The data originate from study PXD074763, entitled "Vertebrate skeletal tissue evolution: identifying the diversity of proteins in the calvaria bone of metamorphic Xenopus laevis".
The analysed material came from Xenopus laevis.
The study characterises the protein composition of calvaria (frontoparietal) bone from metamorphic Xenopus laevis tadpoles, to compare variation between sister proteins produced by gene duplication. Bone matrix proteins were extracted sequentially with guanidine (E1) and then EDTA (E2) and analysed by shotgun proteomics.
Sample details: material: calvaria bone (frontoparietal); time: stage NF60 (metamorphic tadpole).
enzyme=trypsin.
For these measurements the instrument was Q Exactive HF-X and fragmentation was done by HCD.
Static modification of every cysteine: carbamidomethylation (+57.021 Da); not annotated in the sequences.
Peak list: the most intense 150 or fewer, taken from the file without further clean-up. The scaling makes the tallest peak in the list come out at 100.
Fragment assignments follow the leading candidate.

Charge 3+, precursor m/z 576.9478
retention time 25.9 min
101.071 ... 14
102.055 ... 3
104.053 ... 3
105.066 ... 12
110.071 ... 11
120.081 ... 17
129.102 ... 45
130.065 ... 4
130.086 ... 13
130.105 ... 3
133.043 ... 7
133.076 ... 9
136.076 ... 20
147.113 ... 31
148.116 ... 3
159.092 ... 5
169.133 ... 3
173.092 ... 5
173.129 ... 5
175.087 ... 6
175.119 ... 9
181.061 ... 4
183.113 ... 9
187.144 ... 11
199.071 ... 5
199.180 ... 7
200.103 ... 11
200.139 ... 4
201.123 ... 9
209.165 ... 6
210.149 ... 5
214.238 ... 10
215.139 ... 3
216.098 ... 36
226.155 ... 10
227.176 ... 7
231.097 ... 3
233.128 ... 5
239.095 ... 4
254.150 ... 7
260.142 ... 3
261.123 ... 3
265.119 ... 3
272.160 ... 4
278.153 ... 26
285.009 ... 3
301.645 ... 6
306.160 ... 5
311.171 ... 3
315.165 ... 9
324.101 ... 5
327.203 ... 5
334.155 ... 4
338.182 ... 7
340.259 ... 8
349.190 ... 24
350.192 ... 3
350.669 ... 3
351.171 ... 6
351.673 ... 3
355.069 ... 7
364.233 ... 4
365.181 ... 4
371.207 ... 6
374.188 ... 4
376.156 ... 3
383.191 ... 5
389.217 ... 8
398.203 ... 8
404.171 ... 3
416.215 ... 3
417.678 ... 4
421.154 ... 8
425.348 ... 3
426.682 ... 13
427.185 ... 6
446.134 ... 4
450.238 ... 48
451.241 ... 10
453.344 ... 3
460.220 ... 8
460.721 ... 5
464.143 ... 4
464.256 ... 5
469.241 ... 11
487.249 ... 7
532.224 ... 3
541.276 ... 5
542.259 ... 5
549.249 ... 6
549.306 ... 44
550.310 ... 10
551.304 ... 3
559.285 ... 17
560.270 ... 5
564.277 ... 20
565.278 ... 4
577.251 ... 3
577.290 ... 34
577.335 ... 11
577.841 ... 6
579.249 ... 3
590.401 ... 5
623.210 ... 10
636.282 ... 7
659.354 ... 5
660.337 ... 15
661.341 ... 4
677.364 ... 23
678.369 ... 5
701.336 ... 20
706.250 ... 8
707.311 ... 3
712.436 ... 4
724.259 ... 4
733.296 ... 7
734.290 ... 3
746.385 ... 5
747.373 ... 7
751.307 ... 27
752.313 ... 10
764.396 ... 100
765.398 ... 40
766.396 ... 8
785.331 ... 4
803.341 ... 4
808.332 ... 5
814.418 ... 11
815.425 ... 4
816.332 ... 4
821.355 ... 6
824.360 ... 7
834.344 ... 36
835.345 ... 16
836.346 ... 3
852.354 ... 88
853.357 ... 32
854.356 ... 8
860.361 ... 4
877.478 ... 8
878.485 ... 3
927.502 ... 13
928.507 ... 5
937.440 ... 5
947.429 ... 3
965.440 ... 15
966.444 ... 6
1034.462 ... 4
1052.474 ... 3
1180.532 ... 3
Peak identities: 101.07 immonium Q | 104.05 immonium M | 105.07 b2-17^2 | 129.10 y1-18 | 130.09 y1-17 | 130.11 y1-18 M+1 | 133.04 immonium C(cam) | 136.08 immonium Y | 147.11 y1 | 148.12 y1 M+1 | 173.09 int TA | 173.13 int IS-28 | 183.11 int IS-18 | 187.14 int TI-28 | 201.12 int IS | 215.14 int TI | 216.10 int SQ | 226.16 b2 | 254.15 int VTA-18 | 260.14 y2-18 | 261.12 y2-17 | 272.16 int VTA | 278.15 y2 | 315.17 int SQV | 324.10 int YC | 349.19 y3 | 350.19 y3 M+1 | 371.21 b3-18 | 374.19 y7-17^2 | 376.16 b6^2 | 389.22 b3 | 416.22 int SQVT | 417.68 b7-18^2 | 421.15 int PYC | 426.68 b7^2 | 427.19 b7^2 M+1 | 450.24 y4 | 451.24 y4 M+1 | 464.14 int CSDT | 532.22 b4-17 | 549.25 b4 | 549.31 y5 | 550.31 y5 M+1 | 623.21 int PYCSD | 636.28 b5 | 659.35 y6-18 | 660.34 y6-17 | 661.34 y6-17 M+1 | 677.36 y6 | 678.37 y6 M+1 | 724.26 int PYCSDT | 733.30 b6-18 | 746.39 y7-18 | 747.37 y7-17 | 751.31 b6 | 752.31 b6 M+1 | 764.40 y7 | 765.40 y7 M+1 | 766.40 y7 M+2 | 824.36 a7 | 834.34 b7-18 | 835.35 b7-18 M+1 | 836.35 b7-18 M+2 | 852.35 b7 | 853.36 b7 M+1 | 854.36 b7 M+2 | 877.48 y8 | 878.49 y8 M+1 | 937.44 a8 | 947.43 b8-18 | 965.44 b8 | 966.44 b8 M+1 | 1034.46 b9-18 | 1052.47 b9 | 1180.53 b10
Possible sequences:
  KPYCSDTISQVTAMK [almost certain, 99%]
Chemical formula: C73H121N19O25S2 | Error: -0.4 ppm | Bonds covered: 13 of 14 | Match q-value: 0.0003 | Taxon: Xenopus laevis | Neutral mass: 1727.822 Da